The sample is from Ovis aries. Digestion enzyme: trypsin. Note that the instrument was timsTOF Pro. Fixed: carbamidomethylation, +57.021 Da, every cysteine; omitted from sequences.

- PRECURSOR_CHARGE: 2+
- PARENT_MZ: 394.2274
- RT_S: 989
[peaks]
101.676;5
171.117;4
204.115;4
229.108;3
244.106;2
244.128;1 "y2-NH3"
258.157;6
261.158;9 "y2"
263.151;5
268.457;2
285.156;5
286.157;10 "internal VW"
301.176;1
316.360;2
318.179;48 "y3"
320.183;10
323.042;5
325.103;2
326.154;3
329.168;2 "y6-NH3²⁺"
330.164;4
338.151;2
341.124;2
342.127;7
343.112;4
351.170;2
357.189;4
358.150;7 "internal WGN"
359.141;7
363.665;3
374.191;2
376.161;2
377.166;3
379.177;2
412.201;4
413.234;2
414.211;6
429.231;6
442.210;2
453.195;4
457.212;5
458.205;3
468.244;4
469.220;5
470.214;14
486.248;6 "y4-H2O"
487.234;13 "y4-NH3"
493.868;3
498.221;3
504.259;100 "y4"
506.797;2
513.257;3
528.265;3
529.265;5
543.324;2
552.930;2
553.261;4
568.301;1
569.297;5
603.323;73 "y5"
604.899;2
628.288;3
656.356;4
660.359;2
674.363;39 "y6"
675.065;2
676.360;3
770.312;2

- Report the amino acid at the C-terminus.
  Lysine [K].

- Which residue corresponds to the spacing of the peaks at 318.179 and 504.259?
  The spacing of 186.080 matches tryptophan (W), whose residue mass is 186.079.

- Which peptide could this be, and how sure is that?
  LAVWGNK
Posterior probability: 0.99